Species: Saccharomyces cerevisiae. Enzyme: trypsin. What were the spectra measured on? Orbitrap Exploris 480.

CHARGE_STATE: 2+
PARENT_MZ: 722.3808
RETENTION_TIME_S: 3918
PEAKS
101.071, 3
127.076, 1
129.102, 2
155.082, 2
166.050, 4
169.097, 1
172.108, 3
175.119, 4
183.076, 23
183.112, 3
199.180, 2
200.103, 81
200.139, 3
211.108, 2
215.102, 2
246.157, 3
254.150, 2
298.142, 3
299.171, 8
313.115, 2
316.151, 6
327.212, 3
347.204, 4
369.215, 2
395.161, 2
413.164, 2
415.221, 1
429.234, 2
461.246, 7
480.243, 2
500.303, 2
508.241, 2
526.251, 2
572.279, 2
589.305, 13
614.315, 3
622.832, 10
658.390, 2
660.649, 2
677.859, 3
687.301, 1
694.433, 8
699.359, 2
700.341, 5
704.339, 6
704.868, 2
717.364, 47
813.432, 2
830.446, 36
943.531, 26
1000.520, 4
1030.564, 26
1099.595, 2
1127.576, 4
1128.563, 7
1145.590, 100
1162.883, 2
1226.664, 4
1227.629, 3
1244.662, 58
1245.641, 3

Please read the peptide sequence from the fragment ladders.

The uncharged mass of the precursor at m/z 722.3808 (2+) is 1442.747 Da.

Series: y; read from: C-terminus; start: water plus a proton (19.018):
y1 175.119: +156.101 = R
y2 246.157: +71.038 = A
y3 347.204: +101.047 = T
y4 461.246: +114.042 = N
y5 589.305: +128.059 = Q
y6 717.364: +128.059 = Q
y7 830.446: +113.082 = L/I
y8 943.531: +113.085 = L/I
y9 1030.564: +87.033 = S
y10 1145.590: +115.026 = a mass that would fit D
y11 1244.662: +99.072 = V
Subtract the last y ion from the whole peptide (MH+): 199.09 = maybe A + Q; order not shown

b fragments, read from the N-terminus, starting with one proton (1.007):
b2 200.103: +199.096 = maybe A + Q; order not shown
b3 299.171: +99.068 = V
b 614.315: +315.144 = a gap (residues unknown)

The steps fix (199.096 Da)V(115.026 Da)SLLQQNTAR, where a mass stands for residues that they leave open. L is written for L/I.

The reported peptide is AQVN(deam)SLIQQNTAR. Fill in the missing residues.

- AQ: calculated 199.096, observed 199.096
- N(deam): calculated 115.027, observed 115.026
Its calculated mass is 1442.748 Da, and the precursor gives 1442.747.

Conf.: 99%
Peaks accounted for:
- 101.071: Q immonium
- 172.108: a2
- 175.119: y1
- 183.076: b2-NH3
- 200.103: b2
- 215.102: int(VN(deam))
- 246.157: y2
- 298.142: int(N(deam)SL-H2O)
- 299.171: b3
- 316.151: int(N(deam)SL)
- 347.204: y3
- 415.221: int(VN(deam)SL)
- 429.234: int(N(deam)SLI)
- 461.246: y4
- 572.279: y5-NH3
- 589.305: y5
- 614.315: b6
- 622.832: y11++
- 677.859: y12-H2O++
- 699.359: y6-H2O
- 700.341: y6-NH3
- 717.364: y6
- 830.446: y7
- 943.531: y8
- 1030.564: y9
- 1127.576: y10-H2O
- 1128.563: y10-NH3
- 1145.590: y10
- 1227.629: y11-NH3
- 1244.662: y11